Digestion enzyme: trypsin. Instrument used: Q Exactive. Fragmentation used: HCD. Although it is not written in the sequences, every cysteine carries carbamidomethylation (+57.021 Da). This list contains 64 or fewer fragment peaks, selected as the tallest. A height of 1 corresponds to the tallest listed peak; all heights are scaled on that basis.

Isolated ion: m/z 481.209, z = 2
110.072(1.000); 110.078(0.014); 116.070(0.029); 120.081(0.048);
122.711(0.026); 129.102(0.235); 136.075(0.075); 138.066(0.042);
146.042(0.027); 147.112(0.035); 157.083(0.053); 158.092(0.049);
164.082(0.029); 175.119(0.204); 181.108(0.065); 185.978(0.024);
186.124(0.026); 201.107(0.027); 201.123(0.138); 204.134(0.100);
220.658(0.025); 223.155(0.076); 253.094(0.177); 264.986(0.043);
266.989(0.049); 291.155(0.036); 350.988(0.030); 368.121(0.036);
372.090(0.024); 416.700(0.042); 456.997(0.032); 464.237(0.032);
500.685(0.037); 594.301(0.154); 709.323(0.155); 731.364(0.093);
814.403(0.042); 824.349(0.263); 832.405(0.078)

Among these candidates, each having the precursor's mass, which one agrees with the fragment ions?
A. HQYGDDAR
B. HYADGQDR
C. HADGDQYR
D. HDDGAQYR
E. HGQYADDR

HDDGAQYR, candidate D.

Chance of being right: 0.95
What each peak is:
- y(1), 175.119
- y(5), 594.301
- y(6), 709.323
- y(7), 824.349
- b(2), 253.094
- b(3), 368.121
- y(1)-NH3, 158.092
- imm. H, 110.072
- imm. Y, 136.075